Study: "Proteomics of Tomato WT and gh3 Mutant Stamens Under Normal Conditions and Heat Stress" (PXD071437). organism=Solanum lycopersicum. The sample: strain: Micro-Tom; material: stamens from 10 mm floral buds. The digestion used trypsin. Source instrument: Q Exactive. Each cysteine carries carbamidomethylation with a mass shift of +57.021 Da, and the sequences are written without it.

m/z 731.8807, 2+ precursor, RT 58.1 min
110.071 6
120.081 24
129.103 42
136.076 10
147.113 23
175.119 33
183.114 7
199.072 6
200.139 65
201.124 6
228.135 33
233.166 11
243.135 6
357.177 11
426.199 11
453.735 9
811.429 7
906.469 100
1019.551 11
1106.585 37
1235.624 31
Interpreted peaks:
175.119,y1
906.469,y7
453.735,y7^2
1019.551,y8
1106.585,y9
1235.624,y10
228.135,b2
357.177,b3
426.199,b4-18
200.139,a2
183.114,internal SL-18
201.124,internal SL
243.135,internal LE
136.076,Y immonium
Sequence: NLESLPYDDLKR (fairly high)
Elemental formula: C64H103N17O22
Calculated mass: 1461.7464 Da
Bonds covered: 5 of 11
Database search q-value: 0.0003
Source protein: Large ribosomal subunit protein mL54 (A0A3Q7IR11)
Protein's organism: Solanum lycopersicum
Neutral mass: 1461.747 Da
Stretches of unproven order: N1-L2, P6-K11